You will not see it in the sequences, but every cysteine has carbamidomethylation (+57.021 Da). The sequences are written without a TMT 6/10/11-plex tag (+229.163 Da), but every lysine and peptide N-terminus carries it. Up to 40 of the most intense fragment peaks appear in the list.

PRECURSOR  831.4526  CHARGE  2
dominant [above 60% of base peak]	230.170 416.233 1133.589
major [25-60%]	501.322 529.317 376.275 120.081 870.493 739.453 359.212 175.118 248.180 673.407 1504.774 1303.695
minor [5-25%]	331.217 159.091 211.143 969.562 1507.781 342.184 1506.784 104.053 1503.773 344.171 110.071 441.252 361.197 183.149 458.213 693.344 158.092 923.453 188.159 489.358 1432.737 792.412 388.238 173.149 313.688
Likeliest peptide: EGLPLMVFANWR
Conf.: very strong
Also possible: none
Mods: only the fixed ones
Share of listed intensity explained: 77%
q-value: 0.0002
From protein: Acetyl-CoA carboxylase 1 (Acaca, Q5SWU9)
Position in protein: 2035-2046
Residues whose order the peaks leave open: P4-L5, F8-N10
Annotation: y1 (175.12), y2 (361.20), y5 (693.34), y6 (792.41), y7 (923.45), y9 (1133.59), y11 (1303.70), b1 (359.21), b2 (416.23), b3 (529.32), b5 (739.45), b6 (870.49), b7 (969.56), y1-NH3 (158.09), y2-NH3 (344.17), y3-NH3 (458.21), a1 (331.22), a2 (388.24), a3 (501.32), internal LP-CO (183.15), internal LP (211.14), internal PLM (342.18), internal PLMV (441.25), M immonium (104.05), F immonium (120.08), W immonium (159.09), tag ion (230.17)

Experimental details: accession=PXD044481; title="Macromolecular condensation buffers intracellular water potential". The sample material stems from Mus musculus. Experimental condition: material: primary lung fibroblasts; tmt channels: control, hypoosmotic, hyperosmotic, low temperature, high temperature (duplicates) mixed in one run. Digestion protease: trypsin. The measurements used Q Exactive as the mass spectrometer and HCD for fragmentation.